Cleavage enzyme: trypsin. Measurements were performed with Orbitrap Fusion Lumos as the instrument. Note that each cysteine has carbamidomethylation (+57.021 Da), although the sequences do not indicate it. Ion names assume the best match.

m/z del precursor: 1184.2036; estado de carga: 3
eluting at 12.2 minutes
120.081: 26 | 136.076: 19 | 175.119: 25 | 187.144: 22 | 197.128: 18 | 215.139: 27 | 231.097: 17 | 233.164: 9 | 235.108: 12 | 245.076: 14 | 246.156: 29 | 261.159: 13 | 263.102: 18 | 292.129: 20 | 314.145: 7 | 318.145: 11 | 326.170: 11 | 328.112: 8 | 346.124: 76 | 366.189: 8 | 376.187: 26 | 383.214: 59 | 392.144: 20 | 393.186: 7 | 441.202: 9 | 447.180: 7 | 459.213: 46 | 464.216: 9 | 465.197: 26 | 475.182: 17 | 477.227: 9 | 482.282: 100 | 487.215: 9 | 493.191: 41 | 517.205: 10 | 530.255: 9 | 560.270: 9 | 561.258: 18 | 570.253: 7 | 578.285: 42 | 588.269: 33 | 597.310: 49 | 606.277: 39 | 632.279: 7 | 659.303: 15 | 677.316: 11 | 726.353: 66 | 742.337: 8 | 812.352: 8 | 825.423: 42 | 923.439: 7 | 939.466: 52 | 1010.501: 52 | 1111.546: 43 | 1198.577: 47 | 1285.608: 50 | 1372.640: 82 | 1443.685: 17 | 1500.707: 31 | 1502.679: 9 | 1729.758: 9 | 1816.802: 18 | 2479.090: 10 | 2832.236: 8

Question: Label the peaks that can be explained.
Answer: 175.119 is y1 +R, 246.156 is y2 +A, 383.214 is y3 +H, 482.282 is y4 +V, 597.310 is y5 +D, 726.353 is y6 +E, 825.423 is y7 +V, 939.466 is y8 +N, 1010.501 is y9 +A, 1111.546 is y10 +T, 1198.577 is y11 +S, 1285.608 is y12 +S, 1372.640 is y13 +S, 1443.685 is y14 +A, 1500.707 is y15 +G, 1729.758 is y17 +ND, 1816.802 is y18 +S, 2832.236 is y27, 215.139 is b2 +IT, 459.213 is b4 +ED, 606.277 is b5 +F, 366.189 is y3-NH3, 742.337 is y15-NH3^2, 2479.090 is y24-H2O, 197.128 is b2-H2O, 326.170 is b3-H2O, 441.202 is b4-H2O, 588.269 is b5-H2O, 187.144 is a2, 578.285 is a5, 231.097 is internal TE, 233.164 is internal FI-CO, 235.108 is internal FS, 245.076 is internal ED, 261.159 is internal FI, 263.102 is internal DF, 292.129 is internal YQ, 314.145 is internal QAN, 328.112 is internal TED-H2O, 346.124 is internal TED, 376.187 is internal DFI, 392.144 is internal EDF, 464.216 is internal ATYQ, 493.191 is internal TEDF, 120.081 is imm(F), 136.076 is imm(Y)

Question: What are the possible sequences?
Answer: ITEDFIATYQANYGFSNDGASSSTANVEDVHAR
Reliability: very high, 99%

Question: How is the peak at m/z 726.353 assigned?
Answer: Assignment for m/z 726.353: y6, i.e. the last 6 residues (EDVHAR), charge 1+.

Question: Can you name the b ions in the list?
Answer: b2, b4 and b5.

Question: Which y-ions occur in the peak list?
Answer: y1, y2, y3, y4, y5, y6, y7, y8, y9, y10, y11, y12, y13, y14, y15, y17, y18 and y27.